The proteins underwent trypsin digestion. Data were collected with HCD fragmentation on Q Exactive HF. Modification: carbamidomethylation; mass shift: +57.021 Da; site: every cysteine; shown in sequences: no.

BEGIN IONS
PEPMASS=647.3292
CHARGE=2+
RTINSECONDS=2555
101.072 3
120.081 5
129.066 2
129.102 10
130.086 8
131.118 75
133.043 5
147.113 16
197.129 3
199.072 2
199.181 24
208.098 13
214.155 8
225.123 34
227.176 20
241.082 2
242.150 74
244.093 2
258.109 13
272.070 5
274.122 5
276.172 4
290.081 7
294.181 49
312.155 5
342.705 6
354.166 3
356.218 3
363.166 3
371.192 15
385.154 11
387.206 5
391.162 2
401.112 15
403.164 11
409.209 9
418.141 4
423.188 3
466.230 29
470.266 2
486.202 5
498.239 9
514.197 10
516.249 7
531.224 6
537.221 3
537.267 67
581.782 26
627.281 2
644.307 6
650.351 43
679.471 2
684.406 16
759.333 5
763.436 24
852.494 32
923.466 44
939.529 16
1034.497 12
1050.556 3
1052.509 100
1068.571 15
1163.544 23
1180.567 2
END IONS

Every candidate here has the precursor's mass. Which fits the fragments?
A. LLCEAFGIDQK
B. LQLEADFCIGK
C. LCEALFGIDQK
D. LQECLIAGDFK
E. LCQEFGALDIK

LQECLIAGDFK, choice D. Count of matched b and y ions: 5 for A, 4 for B, 4 for C, 14 for D and 5 for E.

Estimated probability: 0.99
Assigned peaks: immonium Q (101.072) | immonium F (120.081) | AG internal (129.066) | y1-18 (129.102) | y1-17 (130.086) | immonium C(cam) (133.043) | y1 (147.113) | a2 (214.155) | b2-17 (225.123) | b2 (242.150) | AGD internal (244.093) | QE internal (258.109) | EC-18 internal (272.070) | CL internal (274.122) | y2-18 (276.172) | EC internal (290.081) | y2 (294.181) | b3-17 (354.166) | b3 (371.192) | ECL-18 internal (385.154) | CLI internal (387.206) | AGDF internal (391.162) | ECL internal (403.164) | y3 (409.209) | QEC internal (418.141) | y4 (466.230) | b4-17 (514.197) | ECLI internal (516.249) | b4 (531.224) | y5 (537.267) | y10-18(2+) (581.782) | b5-17 (627.281) | b5 (644.307) | y6 (650.351) | y7 (763.436) | y8 (923.466) | y9-18 (1034.497) | y9 (1052.509) | y10-17 (1163.544) | y10 (1180.567)
Looks chimeric with: LLESPAPGIIER, charge 2, m/z 647.87; its peaks: b2 (227.176) | b3 (356.218) | y6 (684.406) | y8 (852.494) | y9 (939.529) | y10 (1068.571)